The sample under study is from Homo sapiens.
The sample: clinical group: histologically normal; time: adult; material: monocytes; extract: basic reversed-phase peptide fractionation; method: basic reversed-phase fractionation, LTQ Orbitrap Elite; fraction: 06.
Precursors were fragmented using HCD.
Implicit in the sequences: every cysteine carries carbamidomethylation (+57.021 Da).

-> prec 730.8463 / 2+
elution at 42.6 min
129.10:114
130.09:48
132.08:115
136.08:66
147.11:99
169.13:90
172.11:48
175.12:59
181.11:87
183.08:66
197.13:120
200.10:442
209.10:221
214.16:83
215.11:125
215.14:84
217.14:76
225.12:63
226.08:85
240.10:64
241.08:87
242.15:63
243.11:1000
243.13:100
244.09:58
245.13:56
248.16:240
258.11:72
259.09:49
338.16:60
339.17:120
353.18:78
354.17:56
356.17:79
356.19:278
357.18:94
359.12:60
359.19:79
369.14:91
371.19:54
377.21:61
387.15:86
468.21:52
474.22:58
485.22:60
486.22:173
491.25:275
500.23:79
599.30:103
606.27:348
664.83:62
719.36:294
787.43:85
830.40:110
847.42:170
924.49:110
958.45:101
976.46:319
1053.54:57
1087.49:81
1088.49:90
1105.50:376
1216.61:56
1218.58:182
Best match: [+43.0058]-AQLEEQLDNETK
Assignment confidence: 0.99
Formula: C59H97N17O26; Calculated monoisotopic mass: 1459.6791 Da; Precursor mass error: -0.7 ppm; Explained intensity: 75%; Cleavages seen: 10 of 11; Precursor neutral mass: 1459.678 Da
Marked peaks:
ion	m/z
y1+	147.11
y2+	248.16
y3+	377.21
y4+	491.25
y5+	606.27
y6+	719.36
y7+	847.42
y8+	976.46
y9+	1105.50
y10+	1218.58
b2+	243.11
b3+	356.19
y1-H2O+	129.10
y1-NH3+	130.09
y3-H2O+	359.19
y4-NH3+	474.22
y7-NH3+	830.40
y8-H2O+	958.45
y9-H2O+	1087.49
y11-H2O++	664.83
b2-NH3+	226.08
b3-NH3+	339.17
b4-NH3+	468.21
a2+	215.11
internal QL-CO	214.16
internal LE-CO	215.14
internal LE-H2O	225.12
internal EQ-H2O	240.10
internal EE-H2O	241.08
internal QL	242.15
internal LE	243.13
internal NE	244.09
internal EQ	258.11
internal EE	259.09
internal QLE-H2O	353.18
internal QLD	357.18
internal DNE	359.12
internal EEQ-H2O	369.14
internal QLE	371.19
internal EEQ	387.15
internal EQLD	486.22
internal QLEE	500.23
y9-H2O+ isotope	1088.49